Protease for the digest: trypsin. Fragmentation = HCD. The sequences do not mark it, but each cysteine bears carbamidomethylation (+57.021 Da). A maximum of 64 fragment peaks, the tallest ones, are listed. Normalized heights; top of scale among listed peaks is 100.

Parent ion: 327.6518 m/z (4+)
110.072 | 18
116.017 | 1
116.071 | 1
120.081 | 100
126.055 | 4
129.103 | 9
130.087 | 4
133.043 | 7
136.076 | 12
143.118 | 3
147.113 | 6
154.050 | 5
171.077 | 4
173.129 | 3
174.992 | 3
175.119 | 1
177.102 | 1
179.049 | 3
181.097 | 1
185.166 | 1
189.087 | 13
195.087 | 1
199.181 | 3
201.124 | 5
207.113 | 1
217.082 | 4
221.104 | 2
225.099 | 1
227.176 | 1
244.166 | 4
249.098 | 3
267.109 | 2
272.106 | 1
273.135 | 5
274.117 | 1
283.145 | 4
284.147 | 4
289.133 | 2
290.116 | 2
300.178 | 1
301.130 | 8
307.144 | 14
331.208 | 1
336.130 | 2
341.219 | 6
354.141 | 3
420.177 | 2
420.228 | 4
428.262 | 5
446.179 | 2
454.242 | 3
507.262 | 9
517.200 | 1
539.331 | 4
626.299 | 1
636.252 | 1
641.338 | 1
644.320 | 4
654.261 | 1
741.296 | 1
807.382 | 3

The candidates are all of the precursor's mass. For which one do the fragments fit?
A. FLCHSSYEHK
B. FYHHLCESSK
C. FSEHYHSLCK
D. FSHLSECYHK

Option C, FSEHYHSLCK.

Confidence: very high, 99%
Matched peaks:
  110.072 imm H
  120.081 imm F
  129.103 y_1-H2O
  130.087 y_1-NH3
  133.043 imm C(cam)
  136.076 imm Y
  147.113 y_1
  173.129 int SL-CO
  189.087 int SE-CO
  201.124 int SL
  207.113 a_2
  217.082 int SE
  225.099 int HS
  249.098 int EH-H2O
  267.109 int EH
  273.135 int HY-CO
  289.133 y_2-H2O
  290.116 y_2-NH3
  301.130 int HY
  307.144 y_2
  336.130 int SEH-H2O
  354.141 int SEH
  420.228 y_3
  507.262 y_4
  644.320 y_5
  807.382 y_6